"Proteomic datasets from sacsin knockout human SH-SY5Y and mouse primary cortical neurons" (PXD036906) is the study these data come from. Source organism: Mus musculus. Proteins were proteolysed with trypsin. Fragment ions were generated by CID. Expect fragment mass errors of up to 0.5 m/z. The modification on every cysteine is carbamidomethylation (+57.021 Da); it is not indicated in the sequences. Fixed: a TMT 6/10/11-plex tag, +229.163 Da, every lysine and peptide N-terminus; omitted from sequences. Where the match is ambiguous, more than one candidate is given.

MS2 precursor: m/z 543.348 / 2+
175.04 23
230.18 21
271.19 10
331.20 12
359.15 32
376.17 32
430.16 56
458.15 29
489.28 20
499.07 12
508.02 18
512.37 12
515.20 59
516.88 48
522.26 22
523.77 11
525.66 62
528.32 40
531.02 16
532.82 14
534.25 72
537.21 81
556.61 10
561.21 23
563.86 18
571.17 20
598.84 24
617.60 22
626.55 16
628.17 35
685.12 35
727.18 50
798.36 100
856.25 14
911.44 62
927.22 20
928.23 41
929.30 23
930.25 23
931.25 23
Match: EVLGGLLR 0.99
Elemental formula: C46[13C]4H89N12[15N]O13 | Theoretical neutral mass: 1084.6807 Da | Intensity explained: 44% | Cleavages seen: 4 of 7 | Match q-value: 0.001 | Taxon: Mus musculus | Order not shown by the fragments: V2-L3, G4-L6
Identified fragments:
  175.04 y1
  331.20 a1
  359.15 b1
  430.16 a2
  458.15 b2 or y4
  515.20 y5
  534.25 precursor-H2O++
  571.17 b3
  628.17 y6 or b4
  727.18 y7
  798.36 b6
  911.44 b7